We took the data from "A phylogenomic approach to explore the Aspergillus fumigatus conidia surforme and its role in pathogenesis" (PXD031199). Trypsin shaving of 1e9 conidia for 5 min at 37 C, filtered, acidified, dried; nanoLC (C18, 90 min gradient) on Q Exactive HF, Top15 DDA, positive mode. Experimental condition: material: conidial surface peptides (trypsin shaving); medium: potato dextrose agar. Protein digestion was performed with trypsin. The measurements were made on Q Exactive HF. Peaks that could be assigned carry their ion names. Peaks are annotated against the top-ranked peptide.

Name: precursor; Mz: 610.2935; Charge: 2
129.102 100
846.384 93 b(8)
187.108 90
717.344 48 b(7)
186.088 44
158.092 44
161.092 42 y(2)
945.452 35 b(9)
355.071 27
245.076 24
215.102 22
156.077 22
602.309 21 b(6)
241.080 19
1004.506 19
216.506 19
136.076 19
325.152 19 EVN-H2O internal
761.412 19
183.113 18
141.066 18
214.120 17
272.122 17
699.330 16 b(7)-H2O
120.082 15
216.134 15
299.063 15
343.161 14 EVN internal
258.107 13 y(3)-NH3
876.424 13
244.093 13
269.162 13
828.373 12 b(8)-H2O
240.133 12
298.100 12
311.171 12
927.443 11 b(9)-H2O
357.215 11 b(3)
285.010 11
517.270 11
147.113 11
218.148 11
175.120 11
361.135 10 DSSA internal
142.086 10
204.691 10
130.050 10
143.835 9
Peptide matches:
#1 KLDSSADEVNAA: high
Modifications: none
Theoretical neutral mass: 1218.5728 Da
Share of listed intensity explained: 32%
Cleavages seen: 6 of 11
Cleavage: one end was not made by the enzyme
Order not shown by the fragments: K1-D3, S4-A6